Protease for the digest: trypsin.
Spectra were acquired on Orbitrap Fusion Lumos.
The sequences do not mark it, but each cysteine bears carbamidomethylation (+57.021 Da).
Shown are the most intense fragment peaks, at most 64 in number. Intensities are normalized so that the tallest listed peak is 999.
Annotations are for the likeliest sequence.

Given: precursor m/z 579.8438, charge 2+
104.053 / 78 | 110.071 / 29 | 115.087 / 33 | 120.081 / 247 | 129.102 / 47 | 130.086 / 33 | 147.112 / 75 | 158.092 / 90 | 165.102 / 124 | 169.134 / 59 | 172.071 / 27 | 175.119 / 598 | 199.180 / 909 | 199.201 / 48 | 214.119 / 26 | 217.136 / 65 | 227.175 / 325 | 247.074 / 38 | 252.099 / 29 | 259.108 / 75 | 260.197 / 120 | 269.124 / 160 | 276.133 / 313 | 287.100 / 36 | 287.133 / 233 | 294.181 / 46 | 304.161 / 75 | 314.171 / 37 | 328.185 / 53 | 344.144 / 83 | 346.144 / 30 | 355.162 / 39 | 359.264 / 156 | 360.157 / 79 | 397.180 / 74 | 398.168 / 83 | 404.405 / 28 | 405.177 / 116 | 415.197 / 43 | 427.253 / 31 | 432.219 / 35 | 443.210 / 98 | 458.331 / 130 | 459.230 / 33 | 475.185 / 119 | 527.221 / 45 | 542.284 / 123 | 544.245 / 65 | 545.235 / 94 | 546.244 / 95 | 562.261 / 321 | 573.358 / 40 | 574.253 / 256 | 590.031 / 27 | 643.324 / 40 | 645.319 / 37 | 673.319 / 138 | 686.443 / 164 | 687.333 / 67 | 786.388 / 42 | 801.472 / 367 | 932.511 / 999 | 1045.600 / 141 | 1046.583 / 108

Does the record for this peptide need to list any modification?
No, none.

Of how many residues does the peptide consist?
10 residues.

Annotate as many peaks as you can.
104.05,M immonium
129.10,y1-H2O
130.09,y1-NH3
147.11,y1
199.18,a2
227.18,b2
247.07,int(MD)
260.20,y2
314.17,int(DVV)
328.19,int(LDV)
344.14,int(DLD)
359.26,y3
360.16,int(LMD)
427.25,int(LDVV)
443.21,int(DLDV)
458.33,y4
475.19,int(MDLD)
573.36,y5
686.44,y6
801.47,y7
932.51,y8
1045.60,y9

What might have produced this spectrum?
ILMDLDVVLK
Confidence in the match: 0.99
Could also be: none